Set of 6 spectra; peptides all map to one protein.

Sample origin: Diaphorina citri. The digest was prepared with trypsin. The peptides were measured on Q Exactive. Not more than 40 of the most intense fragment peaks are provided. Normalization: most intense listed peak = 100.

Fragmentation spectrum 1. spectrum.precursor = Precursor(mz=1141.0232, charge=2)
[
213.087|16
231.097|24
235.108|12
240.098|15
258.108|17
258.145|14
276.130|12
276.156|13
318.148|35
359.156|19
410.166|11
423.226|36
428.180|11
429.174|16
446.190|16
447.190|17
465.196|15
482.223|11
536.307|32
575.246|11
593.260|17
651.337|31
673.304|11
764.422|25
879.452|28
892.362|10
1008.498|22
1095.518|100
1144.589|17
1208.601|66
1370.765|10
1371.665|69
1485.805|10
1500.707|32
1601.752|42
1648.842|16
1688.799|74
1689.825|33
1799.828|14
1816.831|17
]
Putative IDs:
1. FSTEQSTEYLSEDLDLFEK | 99%
Assigned peaks: int. TE-H2O at 213.087 | int. TE at 231.097 | b(2) at 235.108 | int. EQ-H2O at 240.098 | int. EQ at 258.108 | y(2)-H2O at 258.145 | y(2) at 276.156 | b(3)-H2O at 318.148 | int. TEQ at 359.156 | y(3) at 423.226 | int. STEQ at 446.190 | b(4)-H2O at 447.190 | b(4) at 465.196 | y(4) at 536.307 | b(5)-H2O at 575.246 | b(5) at 593.260 | y(5) at 651.337 | y(6) at 764.422 | y(7) at 879.452 | b(8)-H2O at 892.362 | y(8) at 1008.498 | y(9) at 1095.518 | y(10) at 1208.601 | y(11) at 1371.665 | y(12) at 1500.707 | y(13) at 1601.752 | y(14) at 1688.799 | y(15)-NH3 at 1799.828 | y(15) at 1816.831

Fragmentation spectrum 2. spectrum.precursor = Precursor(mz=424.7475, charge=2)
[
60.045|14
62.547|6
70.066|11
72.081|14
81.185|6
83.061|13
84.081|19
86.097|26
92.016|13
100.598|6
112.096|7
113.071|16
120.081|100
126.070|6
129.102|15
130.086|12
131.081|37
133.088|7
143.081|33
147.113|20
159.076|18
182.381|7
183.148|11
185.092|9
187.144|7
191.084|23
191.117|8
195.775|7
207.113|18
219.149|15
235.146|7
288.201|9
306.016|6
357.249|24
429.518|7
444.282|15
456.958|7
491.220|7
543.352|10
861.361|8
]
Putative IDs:
1. ASFVSPIK | 99%
Assigned peaks: imm. S at 60.045 | imm. P at 70.066 | imm. V at 72.081 | imm. K-NH3 at 84.081 | imm. L/I at 86.097 | imm. F at 120.081 | y(1)-H2O at 129.102 | y(1)-NH3 at 130.086 | a(2) at 131.081 | y(1) at 147.113 | b(2) at 159.076 | int. SP at 185.092 | y(3) at 357.249 | y(4) at 444.282 | y(5) at 543.352

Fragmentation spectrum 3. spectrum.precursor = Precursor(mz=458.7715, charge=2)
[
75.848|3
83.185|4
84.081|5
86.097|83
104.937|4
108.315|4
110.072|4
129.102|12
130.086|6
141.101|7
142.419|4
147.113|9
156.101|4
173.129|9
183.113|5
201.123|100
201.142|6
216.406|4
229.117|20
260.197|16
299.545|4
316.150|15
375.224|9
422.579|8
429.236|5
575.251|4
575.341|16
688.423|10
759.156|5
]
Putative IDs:
1. LDLSDLLK | 95%
Assigned peaks: imm. K-NH3 at 84.081 | imm. L/I at 86.097 | y(1)-H2O at 129.102 | y(1)-NH3 at 130.086 | y(1) at 147.113 | a(2) at 201.123 | b(2) at 229.117 | y(2) at 260.197 | int. DLS at 316.150 | b(4) at 429.236 | y(5) at 575.341 | y(6) at 688.423

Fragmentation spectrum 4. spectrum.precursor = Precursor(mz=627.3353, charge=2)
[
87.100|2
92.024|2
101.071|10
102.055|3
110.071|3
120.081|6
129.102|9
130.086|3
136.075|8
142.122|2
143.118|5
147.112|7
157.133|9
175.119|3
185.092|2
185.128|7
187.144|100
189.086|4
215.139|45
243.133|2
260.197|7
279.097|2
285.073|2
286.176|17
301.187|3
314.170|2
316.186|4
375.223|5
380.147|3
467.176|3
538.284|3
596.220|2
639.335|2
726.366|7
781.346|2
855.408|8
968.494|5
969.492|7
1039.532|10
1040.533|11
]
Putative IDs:
1. TLALESTYDLK | 99%
Assigned peaks: imm. E at 102.055 | y(1)-H2O at 129.102 | y(1)-NH3 at 130.086 | imm. Y at 136.075 | y(1) at 147.112 | int. LA-CO at 157.133 | int. LA at 185.128 | a(2) at 187.144 | int. ST at 189.086 | b(2) at 215.139 | int. LE at 243.133 | y(2) at 260.197 | int. YD at 279.097 | b(3) at 286.176 | int. ALE at 314.170 | y(3) at 375.223 | int. TYD at 380.147 | int. STYD at 467.176 | y(4) at 538.284 | y(5) at 639.335 | y(6) at 726.366 | y(7) at 855.408 | y(8) at 968.494 | y(9) at 1039.532 | y(9) isotope at 1040.533

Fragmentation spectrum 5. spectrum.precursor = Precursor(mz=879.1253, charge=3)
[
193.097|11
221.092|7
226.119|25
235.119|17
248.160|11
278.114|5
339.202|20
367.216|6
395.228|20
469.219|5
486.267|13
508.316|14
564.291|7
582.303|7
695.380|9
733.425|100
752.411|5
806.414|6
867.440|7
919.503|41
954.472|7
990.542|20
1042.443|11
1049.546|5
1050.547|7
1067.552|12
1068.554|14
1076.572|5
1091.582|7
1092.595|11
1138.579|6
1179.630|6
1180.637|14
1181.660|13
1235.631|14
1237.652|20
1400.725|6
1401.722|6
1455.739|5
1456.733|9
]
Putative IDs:
1. VGLTDPHFSLIGYGSTAWPQLFTK | 99%
Assigned peaks: int. GY-CO at 193.097 | int. GY at 221.092 | int. PQ at 226.119 | int. PH at 235.119 | y(2) at 248.160 | int. GYG at 278.114 | int. PQL at 339.202 | y(6)^2 at 367.216 | y(3) at 395.228 | int. PHFS at 469.219 | y(4) at 508.316 | int. PHFSL at 582.303 | y(6) at 733.425 | b(8) at 867.440 | y(7) at 919.503 | b(9) at 954.472 | y(8) at 990.542 | b(10)-H2O at 1049.546 | b(10) at 1067.552 | b(10) isotope at 1068.554 | y(9) at 1091.582 | b(11) at 1180.637 | y(11) at 1235.631 | b(12) at 1237.652 | b(13) at 1400.725 | b(13) isotope at 1401.722 | y(13) at 1455.739

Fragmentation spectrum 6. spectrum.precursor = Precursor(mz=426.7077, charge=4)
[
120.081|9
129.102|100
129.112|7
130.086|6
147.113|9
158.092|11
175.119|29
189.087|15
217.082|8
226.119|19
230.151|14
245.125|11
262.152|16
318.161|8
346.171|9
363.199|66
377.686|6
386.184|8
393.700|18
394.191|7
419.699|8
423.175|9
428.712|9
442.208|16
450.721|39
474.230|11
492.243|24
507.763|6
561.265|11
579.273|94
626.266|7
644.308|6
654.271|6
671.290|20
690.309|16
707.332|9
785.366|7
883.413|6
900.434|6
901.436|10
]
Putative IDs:
1. TKFTHGNNPQSETSR | 99%
Assigned peaks: imm. F at 120.081 | y(1)-NH3 at 158.092 | y(1) at 175.119 | int. TS at 189.087 | int. SE at 217.082 | int. PQ at 226.119 | b(2) at 230.151 | y(2)-NH3 at 245.125 | y(2) at 262.152 | y(3)-NH3 at 346.171 | y(3) at 363.199 | int. FTH at 386.184 | b(7)^2 at 393.700 | int. HGNN at 423.175 | b(8)-NH3^2 at 442.208 | b(8)^2 at 450.721 | y(4)-H2O at 474.230 | y(4) at 492.243 | y(5)-H2O at 561.265 | y(5) at 579.273 | y(6)-NH3 at 690.309 | y(6) at 707.332 | b(8)-NH3 at 883.413 | b(8) at 900.434

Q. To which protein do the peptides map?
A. LOW QUALITY PROTEIN: apolipophorins-like (LOC103505251, A0A3Q0IJI9).